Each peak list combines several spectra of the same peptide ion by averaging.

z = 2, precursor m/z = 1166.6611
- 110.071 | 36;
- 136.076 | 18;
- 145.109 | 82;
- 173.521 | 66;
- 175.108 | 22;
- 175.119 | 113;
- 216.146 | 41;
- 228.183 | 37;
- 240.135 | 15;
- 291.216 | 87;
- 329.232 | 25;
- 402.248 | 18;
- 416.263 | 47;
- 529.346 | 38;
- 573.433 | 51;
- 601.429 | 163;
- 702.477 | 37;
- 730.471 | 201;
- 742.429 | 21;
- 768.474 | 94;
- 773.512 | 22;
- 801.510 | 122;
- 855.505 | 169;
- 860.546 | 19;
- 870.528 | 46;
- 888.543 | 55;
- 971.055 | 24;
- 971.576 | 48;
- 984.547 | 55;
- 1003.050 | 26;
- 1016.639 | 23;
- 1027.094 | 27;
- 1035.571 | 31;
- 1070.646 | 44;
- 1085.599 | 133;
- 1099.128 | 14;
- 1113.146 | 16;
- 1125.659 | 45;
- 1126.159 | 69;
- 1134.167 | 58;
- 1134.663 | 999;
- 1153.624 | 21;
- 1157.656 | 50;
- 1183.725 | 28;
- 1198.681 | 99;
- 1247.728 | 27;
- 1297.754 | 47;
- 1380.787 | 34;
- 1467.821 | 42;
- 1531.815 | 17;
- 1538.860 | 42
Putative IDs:
#1 [+144.1021]-ALK[+144.1021]EASM[+15.9949]VITESPAALQLR	99%
Elemental formula: C96[13C]6H178N26[15N]2O31S
Cleavages seen: 15 of 18
Fragment ions: 175.119 is y1; 416.263 is y3; 529.346 is y4; 768.474 is y7; 855.505 is y8; 984.547 is y9; 1085.599 is y10; 1198.681 is y11; 1297.754 is y12; 1531.815 is y14; 216.146 is b1; 329.232 is b2; 601.429 is b3; 730.471 is b4; 801.510 is b5; 888.543 is b6; 1035.571 is b7; 1247.728 is b9; 1380.787 is y13-CH4SO; 1467.821 is y14-CH4SO; 1538.860 is y15-CH4SO; 870.528 is b6-H2O; 971.576 is b7-CH4SO; 1070.646 is b8-CH4SO; 1183.725 is b9-CH4SO; 573.433 is a3; 702.477 is a4; 773.512 is a5; 860.546 is a6; 1134.663 is precursor-CH4SO++; 1157.656 is precursor-H2O++; 240.135 is PAA internal; 402.248 is K[+144.1021]E internal; 145.109 is intact tag

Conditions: This one is from Plasmodium falciparum. Tandem mass spectra were obtained by HCD.